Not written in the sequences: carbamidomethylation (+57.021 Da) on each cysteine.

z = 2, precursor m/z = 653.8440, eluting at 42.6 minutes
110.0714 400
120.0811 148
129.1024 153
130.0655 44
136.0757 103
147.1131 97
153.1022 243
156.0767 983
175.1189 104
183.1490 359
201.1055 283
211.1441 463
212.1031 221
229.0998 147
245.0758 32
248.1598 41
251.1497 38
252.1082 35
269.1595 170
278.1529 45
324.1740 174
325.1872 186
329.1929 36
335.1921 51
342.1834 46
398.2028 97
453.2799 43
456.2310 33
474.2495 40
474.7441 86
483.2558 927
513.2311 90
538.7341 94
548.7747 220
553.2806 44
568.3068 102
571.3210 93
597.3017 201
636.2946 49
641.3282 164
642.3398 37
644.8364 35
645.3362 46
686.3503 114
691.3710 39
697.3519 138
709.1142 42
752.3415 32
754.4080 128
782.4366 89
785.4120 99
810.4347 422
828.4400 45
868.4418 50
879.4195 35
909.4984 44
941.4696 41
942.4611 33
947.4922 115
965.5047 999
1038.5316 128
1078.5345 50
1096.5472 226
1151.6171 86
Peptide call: LPMPNLKDELH
Confidence: 0.99
Modified residues: none
Precursor mass error: -1.3 ppm
Explained intensity: 76%
Cleavages seen: 10 of 10
Protein: Methanethiol oxidase (SELENBP1, Q13228)
Protein positions: 63-73
Taxon: Homo sapiens
Observed mass: 1305.673 Da
Annotated peaks:
y1	156.08
y2	269.16
y3	398.20
y4	513.23
y5	641.33
y6	754.41
y7	868.44
y8	965.50
y8^2	483.26
y9	1096.55
y9^2	548.77
y10^2	597.30
b2	211.14
b3	342.18
b5	553.28
b9	1038.53
b10	1151.62
y2-H2O	251.15
y8-H2O	947.49
y8-H2O^2	474.25
y8-NH3^2	474.74
y9-H2O	1078.53
b3-H2O	324.17
a2	183.15
precursor-H2O^2	644.84
precursor-NH3^2	645.34
internal PM-CO	201.11
internal PN	212.10
internal PM	229.10
internal DE	245.08
internal PNL	325.19
internal PNLK	453.28
internal MPNL	456.23
internal PNLKD	568.31
internal PNLKDE	697.35
imm(H)	110.07

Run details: The biological source of the sample is Homo sapiens. The peptide ions were fragmented by HCD.